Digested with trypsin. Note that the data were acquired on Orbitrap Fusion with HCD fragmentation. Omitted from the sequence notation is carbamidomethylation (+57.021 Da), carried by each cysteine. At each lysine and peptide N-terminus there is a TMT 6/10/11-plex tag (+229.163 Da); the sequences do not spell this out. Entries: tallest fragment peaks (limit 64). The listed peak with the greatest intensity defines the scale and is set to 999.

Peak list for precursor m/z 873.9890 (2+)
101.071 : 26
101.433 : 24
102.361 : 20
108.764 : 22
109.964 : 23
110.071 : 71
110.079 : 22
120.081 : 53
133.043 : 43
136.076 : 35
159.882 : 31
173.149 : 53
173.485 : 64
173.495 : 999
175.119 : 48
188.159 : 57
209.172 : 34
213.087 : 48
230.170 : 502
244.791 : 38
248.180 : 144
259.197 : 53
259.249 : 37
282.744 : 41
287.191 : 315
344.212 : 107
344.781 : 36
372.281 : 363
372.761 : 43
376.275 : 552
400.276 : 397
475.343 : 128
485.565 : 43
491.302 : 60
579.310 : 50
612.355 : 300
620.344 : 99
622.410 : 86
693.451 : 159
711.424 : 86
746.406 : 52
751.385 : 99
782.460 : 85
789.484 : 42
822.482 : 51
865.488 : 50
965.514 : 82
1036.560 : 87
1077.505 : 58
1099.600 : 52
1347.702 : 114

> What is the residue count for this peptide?
12 amino acid residues.

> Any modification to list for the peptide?
No reportable modification.

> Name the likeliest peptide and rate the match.
GLPDVATIMEDK (firm)

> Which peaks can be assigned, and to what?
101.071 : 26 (?)
101.433 : 24 (?)
102.361 : 20 (?)
108.764 : 22 (?)
109.964 : 23 (?)
110.071 : 71 (?)
110.079 : 22 (?)
120.081 : 53 (?)
133.043 : 43 (?)
136.076 : 35 (?)
159.882 : 31 (?)
173.149 : 53 (?)
173.485 : 64 (?)
173.495 : 999 (?)
175.119 : 48 (?)
188.159 : 57 (?)
209.172 : 34 (?)
213.087 : 48 (int(PD))
230.170 : 502 (whole tag)
244.791 : 38 (?)
248.180 : 144 (?)
259.197 : 53 (a1)
259.249 : 37 (?)
282.744 : 41 (?)
287.191 : 315 (b1)
344.212 : 107 (?)
344.781 : 36 (?)
372.281 : 363 (a2)
372.761 : 43 (?)
376.275 : 552 (y1)
400.276 : 397 (b2)
475.343 : 128 (?)
485.565 : 43 (?)
491.302 : 60 (y2)
579.310 : 50 (?)
612.355 : 300 (b4)
620.344 : 99 (y3)
622.410 : 86 (?)
693.451 : 159 (?)
711.424 : 86 (b5)
746.406 : 52 (?)
751.385 : 99 (y4)
782.460 : 85 (b6)
789.484 : 42 (?)
822.482 : 51 (?)
865.488 : 50 (?)
965.514 : 82 (y6)
1036.560 : 87 (y7)
1077.505 : 58 (?)
1099.600 : 52 (?)
1347.702 : 114 (y10)

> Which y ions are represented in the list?
y1, y2, y3, y4, y6, y7 and y10.